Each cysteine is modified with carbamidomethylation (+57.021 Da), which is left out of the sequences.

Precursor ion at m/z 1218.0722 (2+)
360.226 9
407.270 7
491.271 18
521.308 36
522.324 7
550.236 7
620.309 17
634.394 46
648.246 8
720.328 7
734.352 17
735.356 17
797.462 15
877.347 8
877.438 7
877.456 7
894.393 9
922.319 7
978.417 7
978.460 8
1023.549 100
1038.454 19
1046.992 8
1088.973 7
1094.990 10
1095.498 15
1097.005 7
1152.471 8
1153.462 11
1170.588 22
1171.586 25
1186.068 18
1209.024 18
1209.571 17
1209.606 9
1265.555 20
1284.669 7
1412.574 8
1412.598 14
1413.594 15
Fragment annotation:
mz,ion
360.226,b3
407.270,y3
491.271,b4
521.308,y4
620.309,b5
634.394,y5
734.352,b6
797.462,y6
877.347,b7-NH3
894.393,b7
1023.549,y8
1038.454,y16++
1094.990,y17++
1095.498,y17++ M+1
1152.471,b9
1170.588,y9
1171.586,y9 M+1
1186.068,parent-CH4SO++
1209.571,parent-NH3++
1265.555,b10
1412.598,b11
1413.594,b11 M+1
Call: VFIMENCEELM[Oxidation]PEYLNFIK
Chance of being right: 99%
Next best: none
Molecular formula: C110H167N23O33S3; Monoisotopic mass: 2434.1259 Da; Precursor error: +1.6 ppm; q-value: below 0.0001; Order taken from the database: V1-F2, P12-E13, F17-K19

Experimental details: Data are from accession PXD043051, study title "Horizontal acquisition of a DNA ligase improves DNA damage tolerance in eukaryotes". Sampled organism(s): Adineta vaga. The sample: material: whole animal soluble protein extract. enzyme=trypsin. MS used: timsTOF Pro.